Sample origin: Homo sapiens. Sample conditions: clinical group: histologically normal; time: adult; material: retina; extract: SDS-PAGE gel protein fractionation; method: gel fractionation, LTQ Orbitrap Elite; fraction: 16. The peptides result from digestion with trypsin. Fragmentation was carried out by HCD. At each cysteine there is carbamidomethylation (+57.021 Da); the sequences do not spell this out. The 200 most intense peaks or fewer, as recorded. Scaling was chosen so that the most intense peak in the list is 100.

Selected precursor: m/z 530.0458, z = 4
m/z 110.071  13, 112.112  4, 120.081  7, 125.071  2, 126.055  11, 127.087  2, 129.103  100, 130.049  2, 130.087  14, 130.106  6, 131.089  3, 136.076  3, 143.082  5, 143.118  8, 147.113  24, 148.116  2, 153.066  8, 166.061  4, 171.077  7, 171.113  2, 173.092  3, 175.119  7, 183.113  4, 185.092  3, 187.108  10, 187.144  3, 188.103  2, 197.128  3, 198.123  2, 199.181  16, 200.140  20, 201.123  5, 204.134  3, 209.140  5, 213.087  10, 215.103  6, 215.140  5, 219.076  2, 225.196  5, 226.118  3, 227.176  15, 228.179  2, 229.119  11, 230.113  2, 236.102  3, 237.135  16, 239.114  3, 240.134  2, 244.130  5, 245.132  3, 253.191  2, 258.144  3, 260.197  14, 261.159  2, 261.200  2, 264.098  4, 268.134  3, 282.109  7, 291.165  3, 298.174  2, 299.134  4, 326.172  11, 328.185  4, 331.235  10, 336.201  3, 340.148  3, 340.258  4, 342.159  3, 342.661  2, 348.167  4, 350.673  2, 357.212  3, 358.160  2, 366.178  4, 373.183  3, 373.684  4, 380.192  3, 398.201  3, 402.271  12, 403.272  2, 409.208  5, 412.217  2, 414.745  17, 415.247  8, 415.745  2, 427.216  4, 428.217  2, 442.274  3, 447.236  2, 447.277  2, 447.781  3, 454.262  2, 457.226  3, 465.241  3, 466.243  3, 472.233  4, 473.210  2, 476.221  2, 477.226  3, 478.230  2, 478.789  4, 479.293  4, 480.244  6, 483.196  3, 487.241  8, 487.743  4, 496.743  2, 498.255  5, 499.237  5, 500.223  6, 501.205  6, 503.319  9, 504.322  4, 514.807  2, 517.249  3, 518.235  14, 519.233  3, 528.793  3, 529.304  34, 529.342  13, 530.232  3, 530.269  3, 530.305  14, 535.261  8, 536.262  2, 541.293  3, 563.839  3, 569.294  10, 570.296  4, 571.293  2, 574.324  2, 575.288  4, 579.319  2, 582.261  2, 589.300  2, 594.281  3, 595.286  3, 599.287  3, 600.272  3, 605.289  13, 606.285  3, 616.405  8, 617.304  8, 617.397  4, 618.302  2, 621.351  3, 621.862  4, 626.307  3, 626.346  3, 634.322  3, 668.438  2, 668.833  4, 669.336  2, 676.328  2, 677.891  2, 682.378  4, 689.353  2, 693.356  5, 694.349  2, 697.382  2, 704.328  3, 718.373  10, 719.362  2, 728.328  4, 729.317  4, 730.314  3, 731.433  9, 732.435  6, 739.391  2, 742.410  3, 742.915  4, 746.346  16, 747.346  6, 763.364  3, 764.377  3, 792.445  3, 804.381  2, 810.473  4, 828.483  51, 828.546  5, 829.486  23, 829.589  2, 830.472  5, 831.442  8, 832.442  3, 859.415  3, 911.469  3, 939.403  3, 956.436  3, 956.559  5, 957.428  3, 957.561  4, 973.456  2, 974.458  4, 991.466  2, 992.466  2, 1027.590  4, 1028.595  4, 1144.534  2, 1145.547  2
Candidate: (ac)-QQVHVELDVAKPDLTAALK
Confidence in the match: 0.99
Modified residues: acetylation on the N-terminus
Formula: C94H157N25O30
Theoretical neutral mass: 2116.1528 Da
Precursor error: +0.6 ppm
Backbone bonds with an ion: 17 of 18
Protein: Glial fibrillary acidic protein (GFAP, P14136)
Protein positions: 218-236
Measured neutral mass: 2116.154 Da
Order not shown by the fragments: V9-A10
Labelled peaks:
ion	m/z
H immonium	110.071
y1-H2O	129.103
y1-NH3	130.087
y1-H2O M+1	130.106
y1-NH3 M+1	131.089
a1	143.082
y1	147.113
y1 M+1	148.116
b1	171.077
TAA-H2O internal	226.118
TAA internal	244.130
y2	260.197
y2 M+1	261.200
b4^2+	268.134
b2-NH3	282.109
b2	299.134
PDL internal	326.172
LDV internal	328.185
y3	331.235
VHV internal	336.201
ELD-H2O internal	340.148
HVE-H2O internal	348.167
y7-H2O^2+	357.212
ELD internal	358.160
HVE internal	366.178
b6-H2O^2+	373.183
b3-H2O	380.192
b3	398.201
y4	402.271
y4 M+1	403.272
AKPD internal	412.217
y8^2+	414.745
y8^2+ M+1	415.247
y8^2+ M+2	415.745
PDLT internal	427.216
PDLT internal M+1	428.217
y9^2+	478.789
y9^2+ M+1	479.293
b8-H2O^2+	487.241
b8-H2O^2+ M+1	487.743
PDLTA internal	498.255
y5	503.319
y5 M+1	504.322
b4-H2O	517.249
b4-NH3	518.235
b4-NH3 M+1	519.233
b4	535.261
b4 M+1	536.262
y11^2+	563.839
PDLTAA internal	569.294
PDLTAA internal M+1	570.296
y6	616.405
b5-NH3	617.304
b5-NH3 M+1	618.302
y12^2+	621.351
b5	634.322
y13^2+	677.891
y7	731.433
y7 M+1	732.435
y14^2+	742.410
y14^2+ M+1	742.915
b6-NH3	746.346
b6-NH3 M+1	747.346
b6	763.364
y8-H2O	810.473
y8	828.483
y8 M+1	829.486
b8-NH3	974.458